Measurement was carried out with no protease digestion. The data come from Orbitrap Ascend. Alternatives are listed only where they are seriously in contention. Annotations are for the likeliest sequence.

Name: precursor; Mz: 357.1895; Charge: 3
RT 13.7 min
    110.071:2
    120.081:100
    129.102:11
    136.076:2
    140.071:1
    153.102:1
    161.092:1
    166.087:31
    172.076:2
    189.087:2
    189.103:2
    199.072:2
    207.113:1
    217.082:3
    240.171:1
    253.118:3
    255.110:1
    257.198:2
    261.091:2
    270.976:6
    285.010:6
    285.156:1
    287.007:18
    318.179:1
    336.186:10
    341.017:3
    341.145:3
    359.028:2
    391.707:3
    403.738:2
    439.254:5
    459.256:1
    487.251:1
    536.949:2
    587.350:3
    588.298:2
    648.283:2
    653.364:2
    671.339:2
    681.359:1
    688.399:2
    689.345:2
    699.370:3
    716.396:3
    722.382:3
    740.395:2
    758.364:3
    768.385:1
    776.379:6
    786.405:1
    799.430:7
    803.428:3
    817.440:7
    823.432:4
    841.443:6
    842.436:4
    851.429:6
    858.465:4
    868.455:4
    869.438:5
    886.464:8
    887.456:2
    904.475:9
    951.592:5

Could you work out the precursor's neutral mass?
The neutral mass is 1068.547 Da, from (m/z − 1.00728) × 3.

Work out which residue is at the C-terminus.
Phenylalanine, symbol F.

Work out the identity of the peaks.
imm. F (120.081); y1 (166.087); b2++ (129.102); b8 (904.475); b8-H2O (886.464); b7-H2O (799.430); b7 (817.440); b6 (716.396); b6-NH3 (699.370); internal SE (217.082); y2 (253.118); b5 (587.350); internal TS (189.087); b8-NH3 (887.456); internal SE-H2O (199.072); b2 (257.198); a6 (688.399); internal TS-CO (161.092); b2-NH3 (240.171); internal KKDS (459.256)

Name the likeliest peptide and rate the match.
{"KKKDSETSF": "99%"}